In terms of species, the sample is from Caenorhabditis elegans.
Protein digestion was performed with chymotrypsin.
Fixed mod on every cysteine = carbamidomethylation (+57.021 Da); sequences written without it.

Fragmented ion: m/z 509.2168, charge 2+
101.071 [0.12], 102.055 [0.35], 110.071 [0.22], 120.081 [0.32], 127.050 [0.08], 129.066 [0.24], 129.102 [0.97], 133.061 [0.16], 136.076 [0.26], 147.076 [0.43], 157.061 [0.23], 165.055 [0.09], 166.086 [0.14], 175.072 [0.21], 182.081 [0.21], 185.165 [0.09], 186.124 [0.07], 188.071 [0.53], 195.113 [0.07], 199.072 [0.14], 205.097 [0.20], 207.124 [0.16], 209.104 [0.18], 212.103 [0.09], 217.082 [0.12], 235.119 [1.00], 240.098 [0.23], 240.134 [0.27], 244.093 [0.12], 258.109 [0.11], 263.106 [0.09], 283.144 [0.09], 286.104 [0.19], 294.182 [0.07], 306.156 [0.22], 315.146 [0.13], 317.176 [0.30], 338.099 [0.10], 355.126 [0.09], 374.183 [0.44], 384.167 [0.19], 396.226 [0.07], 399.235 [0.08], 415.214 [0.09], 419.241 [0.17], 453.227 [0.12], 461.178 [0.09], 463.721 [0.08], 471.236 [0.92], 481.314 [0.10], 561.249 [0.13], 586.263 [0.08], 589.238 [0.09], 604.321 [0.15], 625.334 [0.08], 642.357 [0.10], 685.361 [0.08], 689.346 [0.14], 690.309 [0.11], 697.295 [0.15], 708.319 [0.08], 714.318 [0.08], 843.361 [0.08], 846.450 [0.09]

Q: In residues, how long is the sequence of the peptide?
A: A total of 9 residues.

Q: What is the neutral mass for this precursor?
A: That works out to 1016.419 Da: (m/z − 1.00728) × 2.

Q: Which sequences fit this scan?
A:
1. SSEQDPHAF - secure

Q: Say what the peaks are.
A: 101.071 is immonium Q | 102.055 is immonium E | 110.071 is immonium H | 120.081 is immonium F | 147.076 is a2 | 157.061 is b2-H2O | 166.086 is y1 | 175.072 is b2 | 286.104 is b3-H2O | 306.156 is int(PHA) | 374.183 is y3 | 453.227 is y4-H2O | 471.236 is y4 | 586.263 is y5 | 697.295 is y6-NH3 | 714.318 is y6 | 843.361 is y7

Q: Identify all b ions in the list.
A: b2.

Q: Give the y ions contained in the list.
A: y1, y3, y4, y5, y6 and y7.

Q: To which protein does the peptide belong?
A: Vitellogenin-6 (vit-6, P18948), residues 792 to 800.

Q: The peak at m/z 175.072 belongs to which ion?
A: What appears at m/z 175.072 is b2, namely the first 2 residues (SS), charge 1+.